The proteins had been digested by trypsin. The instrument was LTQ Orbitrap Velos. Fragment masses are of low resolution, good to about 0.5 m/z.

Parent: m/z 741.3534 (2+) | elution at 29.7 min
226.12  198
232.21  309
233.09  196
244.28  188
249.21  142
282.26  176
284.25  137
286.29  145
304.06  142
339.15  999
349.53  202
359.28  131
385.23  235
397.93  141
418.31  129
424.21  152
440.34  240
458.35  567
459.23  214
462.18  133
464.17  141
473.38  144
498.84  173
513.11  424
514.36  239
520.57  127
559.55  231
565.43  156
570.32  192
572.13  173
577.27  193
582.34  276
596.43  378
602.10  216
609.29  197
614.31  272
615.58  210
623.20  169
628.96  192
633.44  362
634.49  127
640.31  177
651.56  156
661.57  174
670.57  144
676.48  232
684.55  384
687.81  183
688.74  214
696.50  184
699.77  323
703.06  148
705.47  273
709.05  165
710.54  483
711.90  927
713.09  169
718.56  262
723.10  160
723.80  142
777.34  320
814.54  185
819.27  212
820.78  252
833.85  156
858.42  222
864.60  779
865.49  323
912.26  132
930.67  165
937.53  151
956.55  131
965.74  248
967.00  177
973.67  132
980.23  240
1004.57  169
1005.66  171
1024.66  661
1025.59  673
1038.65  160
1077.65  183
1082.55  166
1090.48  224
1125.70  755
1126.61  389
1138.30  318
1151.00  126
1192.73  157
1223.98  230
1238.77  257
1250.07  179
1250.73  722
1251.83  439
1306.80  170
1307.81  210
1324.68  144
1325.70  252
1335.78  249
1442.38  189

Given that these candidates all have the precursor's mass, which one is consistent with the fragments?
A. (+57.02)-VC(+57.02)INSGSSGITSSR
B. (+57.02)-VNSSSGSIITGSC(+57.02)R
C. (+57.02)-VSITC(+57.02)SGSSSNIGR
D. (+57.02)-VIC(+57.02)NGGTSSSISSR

Final answer: C, (+57.02)-VSITC(+57.02)SGSSSNIGR.

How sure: 90%
Ions assigned: 226.12 (b_2-H2O); 232.21 (y_2); 244.28 (b_2); 440.34 (b_4-H2O); 458.35 (b_4); 513.11 (y_10^2); 633.44 (y_6); 634.49 (y_6 M+1); 705.47 (b_6); 777.34 (y_8); 864.60 (y_9); 865.49 (y_9 M+1); 1005.66 (b_10-H2O); 1024.66 (y_10); 1125.70 (y_11); 1126.61 (y_11 M+1); 1238.77 (y_12); 1250.73 (b_12); 1251.83 (b_12 M+1); 1307.81 (b_13); 1325.70 (y_13)